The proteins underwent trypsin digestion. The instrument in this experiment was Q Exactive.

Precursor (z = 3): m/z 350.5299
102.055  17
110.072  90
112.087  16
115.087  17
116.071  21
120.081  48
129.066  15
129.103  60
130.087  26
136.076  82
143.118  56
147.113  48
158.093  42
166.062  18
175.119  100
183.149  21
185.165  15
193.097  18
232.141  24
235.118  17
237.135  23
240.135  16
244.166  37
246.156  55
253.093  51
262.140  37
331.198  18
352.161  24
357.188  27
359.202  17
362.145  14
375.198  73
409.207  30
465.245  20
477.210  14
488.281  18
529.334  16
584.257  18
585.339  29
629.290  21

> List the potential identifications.
LVHDPIEAR
Match confidence: 99%

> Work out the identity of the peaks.
ion	m/z
Imm-E	102.055
Imm-H	110.072
Imm-R-NH3	112.087
y1-NH3	158.093
y1	175.119
a2	185.165
y2	246.156
internal-VHD	352.161
y3-H2O	357.188
y3	375.198
b4	465.245
y4	488.281
y5	585.339

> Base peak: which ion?
The signal at m/z 175.119 is annotated y1: the last residue (R), charge 1+.

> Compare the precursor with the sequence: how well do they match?
The m/z calculates to 350.5295, so the error is +1.3 ppm.